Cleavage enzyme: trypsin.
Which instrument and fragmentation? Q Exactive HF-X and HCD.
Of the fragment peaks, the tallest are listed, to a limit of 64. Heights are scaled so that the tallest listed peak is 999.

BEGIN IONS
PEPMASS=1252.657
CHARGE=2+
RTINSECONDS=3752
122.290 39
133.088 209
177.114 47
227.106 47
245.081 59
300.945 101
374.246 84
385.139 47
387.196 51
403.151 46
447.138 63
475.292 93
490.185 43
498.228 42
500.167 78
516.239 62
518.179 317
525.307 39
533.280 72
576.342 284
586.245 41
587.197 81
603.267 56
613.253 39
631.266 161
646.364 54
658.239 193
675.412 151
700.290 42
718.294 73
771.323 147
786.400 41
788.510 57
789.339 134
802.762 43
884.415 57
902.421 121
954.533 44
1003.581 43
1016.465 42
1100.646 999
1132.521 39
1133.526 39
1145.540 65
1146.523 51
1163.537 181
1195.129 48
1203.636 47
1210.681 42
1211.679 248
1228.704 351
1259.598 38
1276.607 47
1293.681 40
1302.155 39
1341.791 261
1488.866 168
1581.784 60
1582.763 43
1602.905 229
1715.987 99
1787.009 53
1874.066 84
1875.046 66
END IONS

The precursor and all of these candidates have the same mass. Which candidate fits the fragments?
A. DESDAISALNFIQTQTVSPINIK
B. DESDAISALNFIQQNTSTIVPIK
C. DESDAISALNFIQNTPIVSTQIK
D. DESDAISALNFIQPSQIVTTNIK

(D)

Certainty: fairly high, 90%
Labelled peaks:
374.246 y3
475.292 y4
576.342 y5
675.412 y6
1003.581 y9
1100.646 y10
1228.704 y11
1341.791 y12
1488.866 y13
1602.905 y14
1715.987 y15
1787.009 y16
1874.066 y17
245.081 b2
447.138 b4
518.179 b5
631.266 b6
718.294 b7
789.339 b8
902.421 b9
1016.465 b10
1163.537 b11
1276.607 b12
1210.681 y11-18
1211.679 y11-17
500.167 b5-18
613.253 b6-18
700.290 b7-18
771.323 b8-18
884.415 b9-18
1145.540 b11-18
1146.523 b11-17
1259.598 b12-17
490.185 a5
603.267 a6
403.151 int. ESDA
525.307 int. PSQIV